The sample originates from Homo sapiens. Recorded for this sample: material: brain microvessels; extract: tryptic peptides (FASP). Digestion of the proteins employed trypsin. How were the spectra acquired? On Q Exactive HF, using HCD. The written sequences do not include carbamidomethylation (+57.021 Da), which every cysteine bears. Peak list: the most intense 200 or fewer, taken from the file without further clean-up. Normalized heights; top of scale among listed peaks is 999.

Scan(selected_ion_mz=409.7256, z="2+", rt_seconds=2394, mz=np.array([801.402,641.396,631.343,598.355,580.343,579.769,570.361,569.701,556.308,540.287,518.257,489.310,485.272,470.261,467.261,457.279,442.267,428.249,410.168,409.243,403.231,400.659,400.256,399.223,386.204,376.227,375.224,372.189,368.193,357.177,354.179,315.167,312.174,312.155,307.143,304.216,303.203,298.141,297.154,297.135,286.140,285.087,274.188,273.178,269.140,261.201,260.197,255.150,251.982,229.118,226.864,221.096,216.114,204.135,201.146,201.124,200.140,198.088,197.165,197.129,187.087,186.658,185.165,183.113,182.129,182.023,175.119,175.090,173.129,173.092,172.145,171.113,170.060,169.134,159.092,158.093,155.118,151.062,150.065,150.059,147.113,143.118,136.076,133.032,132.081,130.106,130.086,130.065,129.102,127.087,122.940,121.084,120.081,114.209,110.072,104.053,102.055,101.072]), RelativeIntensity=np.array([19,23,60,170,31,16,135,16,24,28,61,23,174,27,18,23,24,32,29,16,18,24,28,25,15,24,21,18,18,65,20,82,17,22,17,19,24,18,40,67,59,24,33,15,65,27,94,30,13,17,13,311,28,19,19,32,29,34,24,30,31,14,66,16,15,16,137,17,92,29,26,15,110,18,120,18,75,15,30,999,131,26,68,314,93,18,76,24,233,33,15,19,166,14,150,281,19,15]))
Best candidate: KADIGIAM, probability 0.99
Modified residues: none; Elemental formula: C35H63N9O11S; Calculated monoisotopic mass: 817.4368 Da; Error: -0.2 ppm; Neutral mass: 817.437 Da; Peptide ends: one end was not made by the enzyme
Ions assigned: 104.053 (imm M), 150.059 (y1), 151.062 (y1 M+1), 172.145 (a2), 182.129 (b2-H2O), 183.113 (b2-NH3), 200.140 (b2), 221.096 (y2), 286.140 (int(DIG)), 297.154 (b3-H2O), 315.167 (b3), 357.177 (int(ADIG)), 399.223 (int(DIGI)), 400.256 (a4), 428.249 (b4), 457.279 (a5), 467.261 (b5-H2O), 485.272 (b5), 570.361 (a6), 580.343 (b6-H2O), 598.355 (b6)